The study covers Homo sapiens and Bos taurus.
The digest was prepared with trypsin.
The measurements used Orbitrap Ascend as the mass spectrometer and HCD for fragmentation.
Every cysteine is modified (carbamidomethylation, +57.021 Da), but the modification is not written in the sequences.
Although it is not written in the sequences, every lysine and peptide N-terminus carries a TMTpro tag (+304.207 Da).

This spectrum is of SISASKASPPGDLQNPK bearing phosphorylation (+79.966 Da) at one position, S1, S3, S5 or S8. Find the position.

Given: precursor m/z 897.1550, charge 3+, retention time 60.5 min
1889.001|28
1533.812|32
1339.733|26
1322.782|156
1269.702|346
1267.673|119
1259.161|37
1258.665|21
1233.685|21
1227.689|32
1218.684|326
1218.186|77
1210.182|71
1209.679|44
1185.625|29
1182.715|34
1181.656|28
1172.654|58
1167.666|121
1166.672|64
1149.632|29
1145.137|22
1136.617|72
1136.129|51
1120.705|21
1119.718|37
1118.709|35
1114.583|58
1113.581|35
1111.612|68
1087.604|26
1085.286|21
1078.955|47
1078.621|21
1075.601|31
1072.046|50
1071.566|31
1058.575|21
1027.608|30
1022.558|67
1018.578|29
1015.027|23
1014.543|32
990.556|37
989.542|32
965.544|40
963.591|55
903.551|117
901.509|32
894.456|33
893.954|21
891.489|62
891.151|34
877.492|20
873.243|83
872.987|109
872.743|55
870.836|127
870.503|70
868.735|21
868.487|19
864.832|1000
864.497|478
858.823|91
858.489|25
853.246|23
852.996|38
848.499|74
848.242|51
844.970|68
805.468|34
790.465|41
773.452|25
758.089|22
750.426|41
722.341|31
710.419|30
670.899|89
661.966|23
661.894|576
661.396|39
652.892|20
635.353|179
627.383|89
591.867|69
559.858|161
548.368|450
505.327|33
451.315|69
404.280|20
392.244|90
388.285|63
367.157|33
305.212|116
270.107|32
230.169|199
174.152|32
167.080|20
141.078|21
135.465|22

Modification site S8, peptide SISASKAS(+79.97)PPGDLQNPK. Modification at S8 explains b6^2 at 591.867, b7^2 at 627.383 and b5 at 750.426; modification at S5 does not. For b6^2 at 591.867, b7^2 at 627.383 and b5 at 750.426, S8 gives a match and placement on S3 gives none. Ion(s) b1 at 392.244, b6^2 at 591.867 and b7^2 at 627.383: match for S8, no match for S1.

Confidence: 0.99
Fragment assignments: 270.107 is internal PGD, 305.212 is cleaved tag, 367.157 is internal PPGD, 392.244 is b1, 451.315 is y1, 505.327 is b2, 548.368 is y2, 591.867 is b6^2, 627.383 is b7^2, 635.353 is y9^2, 661.894 is b8-H3PO4^2, 710.419 is b9-H3PO4^2, 750.426 is b5, 773.452 is y4-NH3, 790.465 is y4, 844.970 is b12-H3PO4^2, 864.497 is p-H3PO4^3, 864.832 is p-H3PO4^3+i, 891.151 is p-H2O^3, 891.489 is p-NH3^3, 893.954 is b12^2, 894.456 is b12^2+i, 901.509 is b13-H3PO4^2, 903.551 is y5, 965.544 is b14-H3PO4^2, 1014.543 is b14^2, 1018.578 is y6, 1022.558 is b15-H3PO4^2, 1058.575 is y7-NH3, 1071.566 is b15^2, 1075.601 is y7, 1149.632 is y16^2, 1172.654 is y8, 1182.715 is b6, 1269.702 is y9, 1322.782 is b8-H3PO4